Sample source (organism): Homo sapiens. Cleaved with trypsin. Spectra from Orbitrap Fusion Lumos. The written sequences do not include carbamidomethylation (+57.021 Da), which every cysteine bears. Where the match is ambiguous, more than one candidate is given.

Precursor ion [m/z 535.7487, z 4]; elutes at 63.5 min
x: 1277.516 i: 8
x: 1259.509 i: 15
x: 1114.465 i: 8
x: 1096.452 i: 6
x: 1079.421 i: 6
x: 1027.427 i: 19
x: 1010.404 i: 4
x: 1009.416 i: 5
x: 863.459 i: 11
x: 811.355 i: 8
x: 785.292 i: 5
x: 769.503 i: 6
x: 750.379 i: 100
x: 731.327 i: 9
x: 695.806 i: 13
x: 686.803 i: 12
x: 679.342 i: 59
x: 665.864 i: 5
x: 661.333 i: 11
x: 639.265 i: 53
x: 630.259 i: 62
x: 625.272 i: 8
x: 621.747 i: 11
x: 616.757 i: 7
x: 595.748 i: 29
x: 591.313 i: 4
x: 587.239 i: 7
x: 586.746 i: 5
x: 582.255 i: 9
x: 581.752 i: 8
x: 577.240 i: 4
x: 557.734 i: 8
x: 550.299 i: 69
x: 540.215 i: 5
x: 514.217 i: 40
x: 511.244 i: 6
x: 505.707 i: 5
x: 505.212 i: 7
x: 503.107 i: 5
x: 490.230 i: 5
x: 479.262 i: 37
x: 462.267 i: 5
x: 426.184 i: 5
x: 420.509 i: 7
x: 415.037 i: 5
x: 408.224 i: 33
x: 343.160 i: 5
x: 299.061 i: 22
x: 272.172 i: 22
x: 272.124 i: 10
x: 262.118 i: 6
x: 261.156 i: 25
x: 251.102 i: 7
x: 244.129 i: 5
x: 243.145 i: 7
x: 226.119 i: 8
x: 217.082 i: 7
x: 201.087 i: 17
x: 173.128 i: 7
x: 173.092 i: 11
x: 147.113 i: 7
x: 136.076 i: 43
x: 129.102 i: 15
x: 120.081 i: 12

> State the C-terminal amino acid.
That is lysine (K).

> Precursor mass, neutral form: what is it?
The expression (m/z − 1.00728) × 4 evaluates to 2138.966 Da.

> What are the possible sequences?
- NKHMNADTDYSIAEAAFNK	0.99

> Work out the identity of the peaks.
120.081 -> F immonium, 129.102 -> y1-H2O, 136.076 -> Y immonium, 147.113 -> y1, 173.092 -> int AE-CO, 201.087 -> int AE, 217.082 -> int DT, 226.119 -> b2-NH3, 243.145 -> b2, 244.129 -> y2-NH3, 251.102 -> int YS, 261.156 -> y2, 262.118 -> int FN, 272.124 -> int AEA, 343.160 -> int AEAA, 408.224 -> y3, 479.262 -> y4, 505.212 -> b9-H2O 2+, 505.707 -> b9-NH3 2+, 511.244 -> b4, 514.217 -> b9 2+, 550.299 -> y5, 586.746 -> b10-H2O 2+, 587.239 -> b10-NH3 2+, 595.748 -> b10 2+, 630.259 -> b11-H2O 2+, 639.265 -> b11 2+, 661.333 -> y6-H2O, 679.342 -> y6, 686.803 -> b12-H2O 2+, 695.806 -> b12 2+, 731.327 -> b13 2+, 750.379 -> y7, 811.355 -> b7, 863.459 -> y8, 1009.416 -> b9-H2O, 1010.404 -> b9-NH3, 1027.427 -> b9, 1259.509 -> b11-H2O, 1277.516 -> b11

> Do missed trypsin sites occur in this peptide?
Count: 1. Location: after K2.

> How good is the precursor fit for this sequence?
The calculated value is m/z 535.7496, and the resulting error is -1.6 ppm.

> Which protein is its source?
Maltose/maltodextrin-binding periplasmic protein (malE, P0AEX9, Escherichia coli), residues 227 to 245.

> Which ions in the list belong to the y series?
y1, y2, y3, y4, y5, y6, y7 and y8.